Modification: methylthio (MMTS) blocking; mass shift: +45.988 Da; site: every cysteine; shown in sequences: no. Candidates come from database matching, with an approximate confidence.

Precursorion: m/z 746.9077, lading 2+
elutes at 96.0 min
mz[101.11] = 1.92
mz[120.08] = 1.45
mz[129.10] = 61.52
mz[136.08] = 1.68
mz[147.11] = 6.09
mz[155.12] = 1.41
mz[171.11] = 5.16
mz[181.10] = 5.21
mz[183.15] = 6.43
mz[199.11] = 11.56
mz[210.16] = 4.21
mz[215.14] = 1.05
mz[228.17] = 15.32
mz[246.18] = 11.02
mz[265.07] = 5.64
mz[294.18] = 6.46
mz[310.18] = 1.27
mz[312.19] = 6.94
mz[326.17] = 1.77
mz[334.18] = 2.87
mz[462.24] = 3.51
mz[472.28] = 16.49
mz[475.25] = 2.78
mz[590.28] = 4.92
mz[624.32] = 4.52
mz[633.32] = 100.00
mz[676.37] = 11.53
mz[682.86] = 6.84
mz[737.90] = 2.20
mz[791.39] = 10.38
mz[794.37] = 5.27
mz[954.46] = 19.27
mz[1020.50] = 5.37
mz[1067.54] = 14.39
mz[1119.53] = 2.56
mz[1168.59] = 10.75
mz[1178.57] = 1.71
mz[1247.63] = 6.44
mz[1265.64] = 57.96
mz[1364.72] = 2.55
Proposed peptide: KVPTLYDGFPEVK - near certain, 99%
Modified residues: none; Calculated monoisotopic mass: 1491.7973 Da; Precursor mass error: +2.4 ppm; Bonds covered: 10 of 12; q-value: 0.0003; Protein match: glutathione transferase (HPBE_LOCUS10559, A0A183FRS1); Position in protein: 169-181; Taxon: Heligmosomoides polygyrus; Order taken from the database: G8-F9, P10-E11
Matched peaks: y1 at 147.11, y2 at 246.18, y4 at 472.28, y6 at 676.37, y7 at 791.39, y8 at 954.46, y9 at 1067.54, y10 at 1168.59, y11 at 1265.64, y11^2 at 633.32, y12 at 1364.72, y12^2 at 682.86, b2 at 228.17, b11 at 1247.63, b11^2 at 624.32, y1-18 at 129.10, b2-18 at 210.16, a1 at 101.11, parent-18^2 at 737.90, int(PT-28) at 171.11, int(PT) at 199.11, int(TL) at 215.14, int(PTL-18) at 294.18, int(PTL) at 312.19, int(PEV) at 326.17, int(PTLY) at 475.25, int(PTLYD) at 590.28, Imm-F at 120.08, Imm-Y at 136.08

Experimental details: Species: Heligmosomoides polygyrus bakeri. Sample details: material: excretory-secretory products; time: L4 stage (6 days post infection). Protease used: trypsin. MS instrument: LTQ Orbitrap Elite.